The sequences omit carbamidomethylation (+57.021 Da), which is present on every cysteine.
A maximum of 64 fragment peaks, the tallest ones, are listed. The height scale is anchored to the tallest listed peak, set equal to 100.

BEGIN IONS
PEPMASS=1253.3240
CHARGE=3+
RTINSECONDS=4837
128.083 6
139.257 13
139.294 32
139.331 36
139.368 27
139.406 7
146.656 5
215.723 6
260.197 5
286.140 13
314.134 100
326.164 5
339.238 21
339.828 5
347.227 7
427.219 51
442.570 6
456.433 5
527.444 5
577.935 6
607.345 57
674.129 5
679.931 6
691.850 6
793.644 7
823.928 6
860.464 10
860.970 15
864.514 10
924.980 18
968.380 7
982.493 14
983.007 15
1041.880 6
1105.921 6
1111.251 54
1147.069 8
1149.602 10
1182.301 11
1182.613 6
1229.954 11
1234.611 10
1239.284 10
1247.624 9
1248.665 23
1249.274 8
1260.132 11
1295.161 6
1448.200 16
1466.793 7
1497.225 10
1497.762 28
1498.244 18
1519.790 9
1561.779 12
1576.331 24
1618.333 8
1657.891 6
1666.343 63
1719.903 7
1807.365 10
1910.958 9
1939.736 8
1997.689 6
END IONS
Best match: [Acetyl]-GDVIPLKVNFDLINVDDEPFELELLRDPYSLK
Estimated confidence: 0.90
PTMs: acetylation on the N-terminus
Calculated monoisotopic mass: 3756.9502 Da
Precursor mass error: -0.0 ppm
Matched intensity: 46%
Bond coverage: 11 of 31
Taxon: Schizosaccharomyces pombe
Neutral mass: 3756.950 Da
Annotated peaks:
- y2, 260.197
- a3, 286.140
- b3, 314.134
- PLK internal, 339.238
- y3, 347.227
- b4, 427.219
- y5, 607.345
- y14^2, 860.464
- y14^2 13C, 860.970
- b8, 864.514
- y15^2, 924.980
- y16^2, 982.493
- precursor-17^3, 1247.624
- b13, 1466.793
- y25^2, 1497.225
- b27^2, 1576.331
- y28-17^2, 1657.891
- y28^2, 1666.343
- y14, 1719.903

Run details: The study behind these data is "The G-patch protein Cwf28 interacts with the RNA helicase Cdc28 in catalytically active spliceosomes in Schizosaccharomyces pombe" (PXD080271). Sample: Schizosaccharomyces pombe. Tandem affinity purification of Cwf28-TAP complexes; DTT reduction, iodoacetamide alkylation, overnight trypsin digestion, C18 microtip cleanup; nanoLC C18 60-min gradient on Orbitrap Elite, DDA Top15 HCD; technical duplicates; MaxQuant iBAQ. Proteins were digested with trypsin. The mass spectrometer used was LTQ Orbitrap Elite, with HCD as the fragmentation method.